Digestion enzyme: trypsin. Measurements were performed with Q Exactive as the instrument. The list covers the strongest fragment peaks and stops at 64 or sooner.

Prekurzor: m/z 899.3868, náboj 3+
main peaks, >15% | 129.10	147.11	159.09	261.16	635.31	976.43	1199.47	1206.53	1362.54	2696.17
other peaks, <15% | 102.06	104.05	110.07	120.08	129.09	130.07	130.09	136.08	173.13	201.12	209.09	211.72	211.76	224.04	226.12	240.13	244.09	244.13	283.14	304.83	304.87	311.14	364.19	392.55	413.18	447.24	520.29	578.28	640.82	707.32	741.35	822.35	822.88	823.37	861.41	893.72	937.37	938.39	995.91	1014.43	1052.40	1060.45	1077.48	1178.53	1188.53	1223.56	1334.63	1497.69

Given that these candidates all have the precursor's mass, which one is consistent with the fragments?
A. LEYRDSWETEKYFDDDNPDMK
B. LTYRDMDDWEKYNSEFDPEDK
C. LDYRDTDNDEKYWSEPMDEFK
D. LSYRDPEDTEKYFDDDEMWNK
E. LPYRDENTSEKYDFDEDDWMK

D, sequence LSYRDPEDTEKYFDDDEMWNK.

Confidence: almost certain
What each peak is: 147.11 = y1 | 261.16 = y2 | 447.24 = y3 | 578.28 = y4 | 707.32 = y5 | 822.35 = y6 | 937.37 = y7 | 1052.40 = y8 | 1199.47 = y9 | 1362.54 = y10 | 201.12 = b2 | 364.19 = b3 | 520.29 = b4 | 635.31 = b5 | 861.41 = b7 | 976.43 = b8 | 1077.48 = b9 | 1206.53 = b10 | 1334.63 = b11 | 1497.69 = b12 | 822.88 = b13²⁺ | 129.10 = y1-H2O | 130.09 = y1-NH3 | 244.13 = y2-NH3 | 1060.45 = b9-NH3 | 1188.53 = b10-H2O | 173.13 = a2 | 1178.53 = a10 | 893.72 = p-NH3³⁺ | 283.14 = internal YF-CO | 311.14 = internal YF | 102.06 = immonium E | 104.05 = immonium M | 120.08 = immonium F | 136.08 = immonium Y | 159.09 = immonium W